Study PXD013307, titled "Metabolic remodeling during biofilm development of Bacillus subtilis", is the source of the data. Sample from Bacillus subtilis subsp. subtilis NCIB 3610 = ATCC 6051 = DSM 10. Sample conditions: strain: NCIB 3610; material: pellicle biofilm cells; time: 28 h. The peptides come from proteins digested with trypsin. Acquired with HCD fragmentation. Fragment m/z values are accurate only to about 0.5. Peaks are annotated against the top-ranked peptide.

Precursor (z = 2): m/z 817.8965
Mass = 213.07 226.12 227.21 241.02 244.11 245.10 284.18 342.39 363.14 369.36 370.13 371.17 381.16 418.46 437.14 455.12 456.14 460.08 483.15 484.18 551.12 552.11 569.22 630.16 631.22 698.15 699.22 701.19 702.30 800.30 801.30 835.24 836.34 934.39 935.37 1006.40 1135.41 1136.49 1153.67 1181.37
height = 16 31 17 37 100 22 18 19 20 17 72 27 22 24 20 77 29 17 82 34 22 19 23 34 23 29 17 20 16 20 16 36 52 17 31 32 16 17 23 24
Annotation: a2 = 213.07; y2-18 = 226.12; b2 = 241.02; y2 = 244.11; b3 = 370.13; y7^2 = 418.46; y4-18 = 437.14; y4 = 455.12; y4 M+1 = 456.14; b4 = 483.15; b4 M+1 = 484.18; y5-18 = 551.12; y5 = 569.22; b5 = 630.16; y6 or y12^2 = 698.15; b6 = 701.19; b7 = 800.30; y7 = 835.24; y8 = 934.39; y10-17 = 1135.41
Best match: (-17.03)-QEELFAVHENPNPK (99%)
PTMs: cyclisation to pyroglutamate on the N-terminus; Chemical formula: C73H107N19O24; Monoisotopic mass: 1633.7736 Da; Error: +2.9 ppm; Cleavages seen: 9 of 13; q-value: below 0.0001; From protein: Putative HTH-type transcriptional regulator YwnA (ywnA, P71036); Protein positions: 81-94; Protein's organism: Bacillus subtilis